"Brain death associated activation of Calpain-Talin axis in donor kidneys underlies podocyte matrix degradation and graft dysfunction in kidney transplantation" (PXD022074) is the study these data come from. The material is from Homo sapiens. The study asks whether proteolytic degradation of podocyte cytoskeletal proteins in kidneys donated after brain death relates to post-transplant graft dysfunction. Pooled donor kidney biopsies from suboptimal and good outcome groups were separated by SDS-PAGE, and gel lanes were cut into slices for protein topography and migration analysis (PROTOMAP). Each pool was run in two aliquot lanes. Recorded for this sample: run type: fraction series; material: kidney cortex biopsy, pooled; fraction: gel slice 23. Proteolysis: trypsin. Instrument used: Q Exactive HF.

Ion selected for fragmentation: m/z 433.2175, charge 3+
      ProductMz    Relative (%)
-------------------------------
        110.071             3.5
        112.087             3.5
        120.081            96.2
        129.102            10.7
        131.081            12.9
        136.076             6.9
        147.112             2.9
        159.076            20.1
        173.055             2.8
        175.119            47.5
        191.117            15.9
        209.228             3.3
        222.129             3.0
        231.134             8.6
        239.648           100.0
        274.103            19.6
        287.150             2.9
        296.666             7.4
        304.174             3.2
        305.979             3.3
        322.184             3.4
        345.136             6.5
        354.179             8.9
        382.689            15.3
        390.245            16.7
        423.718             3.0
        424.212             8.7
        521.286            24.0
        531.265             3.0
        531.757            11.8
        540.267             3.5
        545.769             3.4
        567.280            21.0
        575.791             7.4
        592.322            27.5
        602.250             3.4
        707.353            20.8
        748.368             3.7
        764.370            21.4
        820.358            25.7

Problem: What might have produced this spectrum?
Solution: FATDRNDFRR
Match probability: 95%

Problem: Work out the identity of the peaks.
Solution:
* 175.119 = y1 +R
* 239.648 = y3 2+ +FR
* 707.353 = y5 +ND
* 354.179 = y5 2+
* 540.267 = y8 2+ +TDR
* 575.791 = y9 2+ +A
* 820.358 = b7
* 231.134 = y3-NH3 2+
* 423.718 = y6-NH3 2+
* 531.265 = y8-H2O 2+
* 531.757 = y8-NH3 2+
* 567.280 = y9-NH3 2+
* 191.117 = a2
* 304.174 = FR internal
* 112.087 = immonium R-NH3
* 120.081 = immonium F

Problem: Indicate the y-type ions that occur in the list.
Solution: y1, y3, y5, y8 and y9.